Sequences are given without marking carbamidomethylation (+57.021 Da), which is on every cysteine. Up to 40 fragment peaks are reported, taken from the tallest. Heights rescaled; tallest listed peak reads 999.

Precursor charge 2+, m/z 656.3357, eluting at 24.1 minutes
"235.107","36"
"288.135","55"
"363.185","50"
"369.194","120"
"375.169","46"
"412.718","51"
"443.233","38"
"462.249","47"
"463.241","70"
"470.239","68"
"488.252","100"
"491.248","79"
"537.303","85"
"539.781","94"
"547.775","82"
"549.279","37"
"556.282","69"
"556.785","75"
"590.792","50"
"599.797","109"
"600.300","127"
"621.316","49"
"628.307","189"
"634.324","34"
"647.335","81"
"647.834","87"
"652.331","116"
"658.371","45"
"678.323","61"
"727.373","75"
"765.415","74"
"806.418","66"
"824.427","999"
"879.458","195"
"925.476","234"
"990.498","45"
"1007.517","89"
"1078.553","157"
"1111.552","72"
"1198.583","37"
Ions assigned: 363.185 [y3]; 491.248 [y4]; 628.307 [y5]; 727.373 [y6]; 824.427 [y7]; 412.718 [y7++]; 925.476 [y8]; 463.241 [y8++]; 1111.552 [y9]; 556.282 [y9++]; 1198.583 [y10]; 599.797 [y10++]; 488.252 [b4]; 806.418 [y7-H2O]; 590.792 [y10-H2O++]; 369.194 [b3-H2O]; 470.239 [b4-H2O]; 647.335 [parent-H2O++]; 288.135 [int(WT)]; 375.169 [int(SWT)]; 462.249 [int(PVHQ)]; 549.279 [int(PVHQS)]; 678.323 [int(PVHQSE)]; 556.785 [y9++ iso1]; 600.300 [y10++ iso1]; 647.834 [parent-H2O++ iso1]
Interpretation: LSWTPVHQSEK, confident
PTMs: none | Theoretical neutral mass: 1310.6619 Da | Matched intensity: 73% | Backbone bonds with an ion: 8 of 10 | Neutral mass: 1310.657 Da | Order not fixed by the main ion series: S9-K11

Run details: Species: Adineta vaga. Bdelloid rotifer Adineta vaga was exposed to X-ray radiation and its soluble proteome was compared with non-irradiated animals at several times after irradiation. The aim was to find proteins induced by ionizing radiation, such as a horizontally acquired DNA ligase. Conditions of this sample: material: whole animal soluble protein extract. The peptides result from digestion with trypsin. The spectra were recorded on timsTOF Pro.